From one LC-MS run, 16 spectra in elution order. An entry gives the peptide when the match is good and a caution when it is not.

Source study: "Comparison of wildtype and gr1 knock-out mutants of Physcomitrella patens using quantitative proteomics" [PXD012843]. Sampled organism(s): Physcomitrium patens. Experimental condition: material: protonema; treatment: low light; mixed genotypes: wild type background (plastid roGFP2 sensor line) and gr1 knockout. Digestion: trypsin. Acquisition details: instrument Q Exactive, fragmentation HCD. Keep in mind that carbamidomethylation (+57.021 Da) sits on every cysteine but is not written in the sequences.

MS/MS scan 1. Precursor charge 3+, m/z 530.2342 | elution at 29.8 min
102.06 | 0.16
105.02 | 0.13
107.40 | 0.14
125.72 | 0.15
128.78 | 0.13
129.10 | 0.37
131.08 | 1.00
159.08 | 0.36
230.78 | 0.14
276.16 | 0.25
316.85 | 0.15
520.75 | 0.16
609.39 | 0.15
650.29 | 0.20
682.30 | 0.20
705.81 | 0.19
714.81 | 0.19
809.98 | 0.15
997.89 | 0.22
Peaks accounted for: {"276.16": "y(2) +EK", "682.30": "y(6)", "650.29": "y(12)++", "714.81": "y(13)++ +E", "159.08": "b(2) +SA", "129.10": "y(1)-H2O", "705.81": "y(13)-H2O++", "131.08": "a(2)", "102.06": "imm. E"}
Interpretation: SAETGDKTDAGYDEK at M+2
P(correct): 0.90
Alternative assignments: -
Calculated mass: 1585.6744 Da | Source protein: Uncharacterized protein (LOC112293625, A9SIC8) | Protein's organism: Physcomitrium patens

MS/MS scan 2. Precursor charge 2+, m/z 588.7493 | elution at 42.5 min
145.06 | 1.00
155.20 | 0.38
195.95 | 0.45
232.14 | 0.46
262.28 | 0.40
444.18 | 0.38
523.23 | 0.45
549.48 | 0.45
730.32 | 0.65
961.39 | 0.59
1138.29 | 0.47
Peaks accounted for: {"232.14": "y(2) +GR", "730.32": "y(6)", "961.39": "y(9) +GSS", "145.06": "b(2) +SG", "444.18": "y(8)-NH3++"}
Interpretation: SGAGSSGYYDGR
P(correct): 0.90
Alternative assignments: -
Calculated mass: 1175.4843 Da | Precursor mass error: -0.2 ppm

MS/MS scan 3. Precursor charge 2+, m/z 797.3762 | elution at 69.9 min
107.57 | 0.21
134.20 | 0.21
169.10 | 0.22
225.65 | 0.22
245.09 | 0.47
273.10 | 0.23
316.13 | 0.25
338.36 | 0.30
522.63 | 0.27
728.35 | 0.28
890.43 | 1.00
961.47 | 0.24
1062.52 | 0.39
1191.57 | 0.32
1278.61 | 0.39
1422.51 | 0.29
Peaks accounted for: {"890.43": "y(8)", "961.47": "y(9) +A", "1062.52": "y(10) +T", "245.09": "b(2) +M(ox)P", "316.13": "b(3) +A"}
Interpretation: M(ox)PASQTAPASEYAPR at M+1
P(correct): 0.85
Alternative assignments: -
Calculated mass: 1591.7301 Da | Source protein: Reticulon-like protein (LOC112280554, A0A2K1KW69) | Protein's organism: Physcomitrium patens

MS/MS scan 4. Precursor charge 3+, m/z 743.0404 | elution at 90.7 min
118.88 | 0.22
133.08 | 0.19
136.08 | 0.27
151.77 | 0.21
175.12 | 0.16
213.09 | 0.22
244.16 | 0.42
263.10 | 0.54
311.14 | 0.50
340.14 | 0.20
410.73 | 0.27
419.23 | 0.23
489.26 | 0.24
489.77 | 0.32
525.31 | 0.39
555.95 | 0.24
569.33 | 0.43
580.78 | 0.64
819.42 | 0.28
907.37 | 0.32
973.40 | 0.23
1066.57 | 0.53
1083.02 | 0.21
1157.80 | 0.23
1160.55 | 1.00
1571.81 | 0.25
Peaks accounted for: {"175.12": "y(1) +R", "819.42": "y(7)", "1160.55": "y(10) +PDE", "580.78": "y(10)++", "525.31": "b(5)", "419.23": "b(8)++ +PSQ", "1066.57": "b(11) +ASA", "489.26": "b(10)-H2O++", "489.77": "b(10)-H2O++ isotope"}
Interpretation: RPISAPSQASAPDESSEEIVR at M+1
P(correct): 0.90
Alternative assignments: -
Calculated mass: 2225.0924 Da | Source protein: Vacuolar membrane protease (LOC112292449, A0A2K1JD72) | Protein's organism: Physcomitrium patens

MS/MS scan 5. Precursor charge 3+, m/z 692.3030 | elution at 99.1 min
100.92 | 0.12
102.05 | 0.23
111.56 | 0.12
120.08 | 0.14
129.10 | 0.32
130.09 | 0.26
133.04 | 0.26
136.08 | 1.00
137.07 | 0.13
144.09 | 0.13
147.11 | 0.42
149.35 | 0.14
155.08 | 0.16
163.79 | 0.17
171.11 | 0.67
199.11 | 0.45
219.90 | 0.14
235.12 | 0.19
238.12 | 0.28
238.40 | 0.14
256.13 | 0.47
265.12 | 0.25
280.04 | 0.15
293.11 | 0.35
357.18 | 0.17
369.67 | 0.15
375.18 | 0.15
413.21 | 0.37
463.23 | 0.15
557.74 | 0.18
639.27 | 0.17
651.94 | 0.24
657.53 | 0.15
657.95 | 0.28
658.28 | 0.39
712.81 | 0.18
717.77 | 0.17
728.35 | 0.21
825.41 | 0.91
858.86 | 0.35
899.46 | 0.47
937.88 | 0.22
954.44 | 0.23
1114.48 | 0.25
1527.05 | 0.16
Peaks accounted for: {"147.11": "y(1) +K", "463.23": "y(5)", "728.35": "y(7) +HQ", "825.41": "y(8) +P", "413.21": "y(8)++", "954.44": "y(9) +E", "1114.48": "y(10) +C", "557.74": "y(10)++", "639.27": "y(11)++ +Y", "712.81": "y(12)++ +F", "858.86": "y(14)++ +YE", "937.88": "y(16)++ +GT", "657.95": "y(17)+++ +P", "199.11": "b(2) +TP", "256.13": "b(3) +G", "357.18": "b(4) +T", "129.10": "y(1)-H2O", "130.09": "y(1)-NH3", "238.12": "b(3)-H2O", "171.11": "a(2)", "155.08": "internal PG", "235.12": "internal PH", "265.12": "internal TY", "293.11": "internal YE", "102.05": "imm. E", "120.08": "imm. F", "133.04": "imm. C(cam)", "136.08": "imm. Y", "658.28": "y(17)+++ isotope"}
Interpretation: TPGTYEFYCEPHQGAGMK at M+2
P(correct): 0.99
Alternative assignments: -
Calculated mass: 2071.8768 Da

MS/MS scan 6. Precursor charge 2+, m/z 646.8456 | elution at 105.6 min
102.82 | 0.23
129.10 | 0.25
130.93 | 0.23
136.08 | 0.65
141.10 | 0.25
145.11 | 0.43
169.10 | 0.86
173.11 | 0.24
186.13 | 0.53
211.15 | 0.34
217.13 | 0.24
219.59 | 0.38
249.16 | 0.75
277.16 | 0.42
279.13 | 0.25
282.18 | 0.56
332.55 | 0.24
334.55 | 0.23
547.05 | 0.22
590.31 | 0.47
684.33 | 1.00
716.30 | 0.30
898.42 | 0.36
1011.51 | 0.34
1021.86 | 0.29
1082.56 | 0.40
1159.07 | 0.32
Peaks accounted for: {"684.33": "y(7)", "898.42": "y(9) +VD", "1011.51": "y(10) +I", "1082.56": "y(11) +A", "590.31": "y(12)++ +P", "211.15": "b(2) +IP", "282.18": "b(3) +A", "129.10": "y(1)-H2O", "186.13": "y(2)-H2O"}
Interpretation: IPAIVDPNGPDGK
P(correct): 0.90
Alternative assignments: -
Calculated mass: 1291.6772 Da | Precursor mass error: -0.4 ppm

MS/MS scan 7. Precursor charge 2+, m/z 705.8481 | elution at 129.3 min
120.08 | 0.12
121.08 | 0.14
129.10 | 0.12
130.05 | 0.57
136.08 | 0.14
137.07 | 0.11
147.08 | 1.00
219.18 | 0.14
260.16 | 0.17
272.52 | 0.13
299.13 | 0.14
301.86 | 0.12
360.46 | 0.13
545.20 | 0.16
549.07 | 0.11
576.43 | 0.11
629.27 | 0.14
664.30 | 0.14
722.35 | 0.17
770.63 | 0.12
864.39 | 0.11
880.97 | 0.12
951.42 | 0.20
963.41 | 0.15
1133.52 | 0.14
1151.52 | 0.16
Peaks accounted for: {"147.08": "y(1) +Q", "260.16": "y(2) +L", "722.35": "b(7)", "951.42": "b(9) +ND", "130.05": "y(1)-NH3", "1133.52": "b(11)-H2O"}
Interpretation: DSPATHINDLSLQ
P(correct): 0.90
Alternative assignments: -
Calculated mass: 1409.6787 Da | Precursor mass error: +2.1 ppm | Source protein: Ribonuclease (LOC112289602, A9TJW2) | Protein's organism: Physcomitrium patens

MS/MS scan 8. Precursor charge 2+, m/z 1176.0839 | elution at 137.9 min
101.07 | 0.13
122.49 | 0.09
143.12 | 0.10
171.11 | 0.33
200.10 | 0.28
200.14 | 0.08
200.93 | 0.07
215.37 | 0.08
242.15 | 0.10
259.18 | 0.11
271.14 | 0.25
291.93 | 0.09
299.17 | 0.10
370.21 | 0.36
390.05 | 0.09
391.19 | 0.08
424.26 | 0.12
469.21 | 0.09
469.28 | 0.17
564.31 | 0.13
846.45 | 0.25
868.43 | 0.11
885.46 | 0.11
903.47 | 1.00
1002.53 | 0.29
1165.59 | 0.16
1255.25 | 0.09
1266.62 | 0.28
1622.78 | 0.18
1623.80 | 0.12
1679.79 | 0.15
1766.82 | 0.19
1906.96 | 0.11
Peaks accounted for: {"564.31": "y(5)", "846.45": "y(9)", "903.47": "y(10) +G", "1002.53": "y(11) +V", "1165.59": "y(12) +Y", "1622.78": "y(16)", "1679.79": "y(17) +G", "1766.82": "y(18) +S", "171.11": "b(2) +VA", "242.15": "b(3) +A", "370.21": "b(4) +Q", "469.28": "b(5) +V", "143.12": "a(2)", "200.10": "internal AQ", "271.14": "internal AAQ", "299.17": "internal AQV", "101.07": "imm. Q"}
Interpretation: VAAQVDSGPCVTYVGPGGAGNFVK at M+1
P(correct): 0.99
Alternative assignments: -
Calculated mass: 2349.1423 Da

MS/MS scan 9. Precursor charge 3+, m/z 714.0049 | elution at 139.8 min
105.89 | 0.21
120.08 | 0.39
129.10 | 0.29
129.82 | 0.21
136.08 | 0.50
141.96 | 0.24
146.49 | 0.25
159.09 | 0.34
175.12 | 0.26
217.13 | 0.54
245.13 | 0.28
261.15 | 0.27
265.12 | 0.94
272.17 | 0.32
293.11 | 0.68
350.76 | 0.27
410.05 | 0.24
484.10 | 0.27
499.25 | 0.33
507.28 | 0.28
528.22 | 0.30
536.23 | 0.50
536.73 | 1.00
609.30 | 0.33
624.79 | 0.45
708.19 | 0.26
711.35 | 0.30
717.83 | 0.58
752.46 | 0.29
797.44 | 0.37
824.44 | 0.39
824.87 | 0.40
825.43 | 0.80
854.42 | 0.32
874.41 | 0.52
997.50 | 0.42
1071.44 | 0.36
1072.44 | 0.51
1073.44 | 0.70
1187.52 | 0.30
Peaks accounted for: {"261.15": "y(2) +NK", "609.30": "y(5) +YQG", "624.79": "y(11)++", "717.83": "y(12)++ +W", "824.87": "y(14)++ +DV", "874.41": "y(15)++ +V", "293.11": "b(2) +EY", "129.10": "y(1)-H2O", "265.12": "a(2)", "120.08": "imm. F", "136.08": "imm. Y", "159.09": "imm. W"}
Interpretation: EYVVDVWSGNHPFYQGNK at M+1
P(correct): 0.90
Alternative assignments: -
Calculated mass: 2137.9858 Da

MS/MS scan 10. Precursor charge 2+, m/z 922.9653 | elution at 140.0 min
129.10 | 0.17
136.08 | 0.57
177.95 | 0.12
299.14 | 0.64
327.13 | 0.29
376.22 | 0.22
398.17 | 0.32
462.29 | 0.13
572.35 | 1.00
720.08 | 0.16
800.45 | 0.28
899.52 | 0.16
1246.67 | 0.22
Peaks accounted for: {"376.22": "y(3) +TQK", "572.35": "y(5) +PV", "800.45": "y(7) +LD", "899.52": "y(8) +V", "1246.67": "y(11) +SM(ox)L", "327.13": "b(2) +YY", "398.17": "b(3) +A", "129.10": "y(1)-H2O", "299.14": "a(2)", "136.08": "imm. Y"}
Interpretation: YYAAESM(ox)LVLDPVTQK at M+1
P(correct): 0.90
Alternative assignments: -
Calculated mass: 1842.9074 Da | Source protein: Divinyl chlorophyllide a 8-vinyl-reductase, chloroplastic (LOC112284586, A9SY59) | Protein's organism: Physcomitrium patens

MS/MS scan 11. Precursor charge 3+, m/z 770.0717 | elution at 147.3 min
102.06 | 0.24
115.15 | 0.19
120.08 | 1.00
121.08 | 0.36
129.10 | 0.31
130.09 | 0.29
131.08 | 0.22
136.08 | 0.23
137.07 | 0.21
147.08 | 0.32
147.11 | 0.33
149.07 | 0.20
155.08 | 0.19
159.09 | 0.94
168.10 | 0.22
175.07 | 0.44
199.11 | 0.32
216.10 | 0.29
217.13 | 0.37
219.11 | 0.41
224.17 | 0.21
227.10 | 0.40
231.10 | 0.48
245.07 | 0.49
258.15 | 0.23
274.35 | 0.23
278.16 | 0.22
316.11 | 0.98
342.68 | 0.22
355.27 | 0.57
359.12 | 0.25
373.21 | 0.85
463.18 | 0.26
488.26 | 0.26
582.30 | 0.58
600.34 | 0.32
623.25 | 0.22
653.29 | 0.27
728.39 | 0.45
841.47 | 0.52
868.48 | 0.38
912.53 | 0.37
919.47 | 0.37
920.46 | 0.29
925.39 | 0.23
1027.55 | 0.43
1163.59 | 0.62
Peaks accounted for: {"147.11": "y(1) +K", "373.21": "y(3) +PE", "600.34": "y(5) +LN", "728.39": "y(6) +Q", "841.47": "y(7) +L", "912.53": "y(8) +A", "1027.55": "y(9) +D", "355.27": "b(3) +KLI", "868.48": "b(8)", "129.10": "y(1)-H2O", "130.09": "y(1)-NH3", "258.15": "y(2)-H2O", "224.17": "b(2)-H2O", "316.11": "internal EEG", "102.06": "imm. E", "159.09": "imm. W"}
Interpretation: KLIPEEGTPEWDALQLNPEK at M+1
P(correct): 0.90
Alternative assignments: -
Calculated mass: 2306.1794 Da

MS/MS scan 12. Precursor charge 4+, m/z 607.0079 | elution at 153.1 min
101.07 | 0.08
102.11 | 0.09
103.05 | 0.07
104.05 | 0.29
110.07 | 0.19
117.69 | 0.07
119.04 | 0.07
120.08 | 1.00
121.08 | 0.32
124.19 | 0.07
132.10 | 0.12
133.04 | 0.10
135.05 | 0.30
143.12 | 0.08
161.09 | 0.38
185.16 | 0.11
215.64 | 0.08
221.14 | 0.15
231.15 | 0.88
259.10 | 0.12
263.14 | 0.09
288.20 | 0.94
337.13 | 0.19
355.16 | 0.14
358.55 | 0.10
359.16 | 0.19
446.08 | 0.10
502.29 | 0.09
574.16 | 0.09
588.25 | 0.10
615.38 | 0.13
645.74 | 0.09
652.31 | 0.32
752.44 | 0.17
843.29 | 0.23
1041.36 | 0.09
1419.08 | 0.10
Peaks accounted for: {"288.20": "y(2) +LR", "502.29": "y(4) +VD", "615.38": "y(5) +L", "752.44": "y(6) +H", "652.31": "y(10)++", "843.29": "b(7)", "104.05": "imm. M", "110.07": "imm. H", "120.08": "imm. F", "133.04": "imm. C(cam)"}
Interpretation: NEHMSEDMFCDEFHLVDLR at M+1
P(correct): 0.90
Alternative assignments: -
Calculated mass: 2422.9981 Da

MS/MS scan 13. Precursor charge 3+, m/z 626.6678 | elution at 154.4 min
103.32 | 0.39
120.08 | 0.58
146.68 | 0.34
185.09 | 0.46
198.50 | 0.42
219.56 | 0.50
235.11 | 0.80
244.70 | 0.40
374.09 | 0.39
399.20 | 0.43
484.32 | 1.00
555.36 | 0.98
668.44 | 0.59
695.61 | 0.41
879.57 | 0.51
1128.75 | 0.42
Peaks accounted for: {"484.32": "y(4)", "555.36": "y(5) +A", "668.44": "y(6) +L", "120.08": "imm. F"}
Interpretation: GGFKDTYPDDLLAPVLR at M+1
P(correct): 0.60
Alternative assignments: -

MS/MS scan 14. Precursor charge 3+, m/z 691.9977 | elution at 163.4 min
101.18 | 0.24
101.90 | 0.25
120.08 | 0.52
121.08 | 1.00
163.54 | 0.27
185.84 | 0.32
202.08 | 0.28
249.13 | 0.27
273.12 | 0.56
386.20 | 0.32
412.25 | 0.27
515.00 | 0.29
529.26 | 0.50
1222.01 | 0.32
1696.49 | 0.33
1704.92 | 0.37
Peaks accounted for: {"529.26": "y(5)", "202.08": "b(2) +NS", "273.12": "b(3) +A", "386.20": "b(4) +L", "120.08": "imm. F"}
Interpretation: NSALVPYPDGDPAFTPPSTQ
P(correct): 0.60
Alternative assignments: -

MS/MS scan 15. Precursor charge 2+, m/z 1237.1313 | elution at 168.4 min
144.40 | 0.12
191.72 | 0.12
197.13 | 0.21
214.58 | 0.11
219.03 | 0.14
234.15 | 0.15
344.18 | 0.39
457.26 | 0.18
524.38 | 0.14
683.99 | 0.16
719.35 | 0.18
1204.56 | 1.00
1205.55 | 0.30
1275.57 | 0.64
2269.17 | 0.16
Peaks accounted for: {"234.15": "y(2) +SK", "719.35": "y(7)", "1204.56": "y(11)", "1275.57": "y(12) +A", "344.18": "b(3) +LTE", "457.26": "b(4) +L", "197.13": "b(2)-H2O"}
Interpretation: LTELLGQTVELAPDCIGAEVESK at M+1
P(correct): 0.85
Alternative assignments: -
Calculated mass: 2471.2465 Da | Source protein: Phosphoglycerate kinase (LOC112281452, A9TC11) | Protein's organism: Physcomitrium patens

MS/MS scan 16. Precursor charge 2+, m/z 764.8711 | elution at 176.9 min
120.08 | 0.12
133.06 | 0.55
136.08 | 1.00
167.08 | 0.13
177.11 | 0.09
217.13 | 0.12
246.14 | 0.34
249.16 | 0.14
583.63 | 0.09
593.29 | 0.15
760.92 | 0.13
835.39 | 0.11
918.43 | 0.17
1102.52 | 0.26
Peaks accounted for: {"133.06": "y(1) +N", "246.14": "y(2) +L", "593.29": "y(5) +PSY", "835.39": "b(8)", "918.43": "b(9)-H2O", "1102.52": "b(11)-H2O", "120.08": "imm. F", "136.08": "imm. Y"}
Interpretation: FLGPFSGETPSYLN
P(correct): 0.90
Alternative assignments: -
Calculated mass: 1527.7246 Da | Precursor mass error: +2.0 ppm